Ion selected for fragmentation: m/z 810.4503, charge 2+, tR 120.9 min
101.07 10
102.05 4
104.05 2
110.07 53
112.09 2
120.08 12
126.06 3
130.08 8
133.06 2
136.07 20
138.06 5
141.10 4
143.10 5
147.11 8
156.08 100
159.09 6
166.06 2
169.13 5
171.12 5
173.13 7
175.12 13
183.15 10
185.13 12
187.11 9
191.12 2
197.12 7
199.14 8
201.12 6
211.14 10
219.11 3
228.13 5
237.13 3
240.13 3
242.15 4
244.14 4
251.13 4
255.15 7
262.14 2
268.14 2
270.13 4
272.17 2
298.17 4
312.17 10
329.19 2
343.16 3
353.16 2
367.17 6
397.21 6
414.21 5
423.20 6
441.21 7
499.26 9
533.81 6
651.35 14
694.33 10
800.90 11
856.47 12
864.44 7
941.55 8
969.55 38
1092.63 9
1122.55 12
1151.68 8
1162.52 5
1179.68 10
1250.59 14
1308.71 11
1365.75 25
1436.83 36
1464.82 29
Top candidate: DVQRPFLLPIEGVH
Confidence: 0.99
Calculated monoisotopic mass: 1618.8831 Da
Precursor error: +1.8 ppm
Share of listed intensity explained: 63%
Fragment ions:
m/z 156.08: y1
m/z 110.07: Imm-H
m/z 969.55: b8
m/z 1436.83: a13
m/z 1464.82: b13
m/z 1365.75: b12
m/z 651.35: y6
m/z 856.47: b7
m/z 120.08: Imm-F
m/z 1308.71: b11
m/z 211.14: internal-LP
m/z 183.15: internal-LP-CO
m/z 101.07: Imm-Q
m/z 312.17: y3
m/z 1179.68: b10
m/z 187.11: a2
m/z 499.26: b4
m/z 941.55: a8
m/z 255.15: y2
m/z 441.21: y4
m/z 397.21: internal-PIEG
m/z 423.20: y4-H2O
m/z 533.81: b9(2+)
m/z 228.13: internal-VQ
m/z 343.16: b3
m/z 112.09: Imm-R-NH3

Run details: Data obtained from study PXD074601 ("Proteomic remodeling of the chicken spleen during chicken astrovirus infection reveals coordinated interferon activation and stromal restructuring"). Source species: Gallus gallus. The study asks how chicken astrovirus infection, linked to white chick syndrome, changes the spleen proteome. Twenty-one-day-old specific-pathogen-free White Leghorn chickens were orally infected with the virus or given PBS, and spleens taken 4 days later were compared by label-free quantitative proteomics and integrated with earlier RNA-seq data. Conditions of this sample: strain: specific-pathogen-free White Leghorn; material: spleen; time: 4 days post-infection. Digest: trypsin. The instrument in this experiment was Q Exactive.